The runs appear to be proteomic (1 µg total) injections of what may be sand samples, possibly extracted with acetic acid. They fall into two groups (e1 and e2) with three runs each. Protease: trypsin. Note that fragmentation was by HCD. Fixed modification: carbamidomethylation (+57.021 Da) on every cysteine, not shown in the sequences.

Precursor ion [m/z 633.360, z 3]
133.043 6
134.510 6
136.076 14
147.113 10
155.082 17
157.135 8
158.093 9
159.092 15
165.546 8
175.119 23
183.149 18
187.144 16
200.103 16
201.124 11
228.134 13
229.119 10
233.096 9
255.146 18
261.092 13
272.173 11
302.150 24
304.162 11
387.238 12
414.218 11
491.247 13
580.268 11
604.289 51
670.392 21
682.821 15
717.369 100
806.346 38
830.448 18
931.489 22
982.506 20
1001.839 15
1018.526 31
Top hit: GPFLIAAPLSTIINWER
Chance of being right: 99%
Competing matches: n/a
Mods: none; Calculated mass: 1897.0462 Da; Share of listed intensity explained: 52%; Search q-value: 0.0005; Observed mass: 1897.058 Da; Order not fixed by the main ion series: G1-P2, L4-A7, P8-L9, S10-T11, N14-W15
Fragment ions:
y1: 175.119
y2: 304.162
y4: 604.289
y5: 717.369
y6: 830.448
y8: 1018.526
b2: 155.082
b3: 302.150
b7: 670.392
y1-NH3: 158.093
internal LS: 201.124
internal IN: 228.134
W immonium: 159.092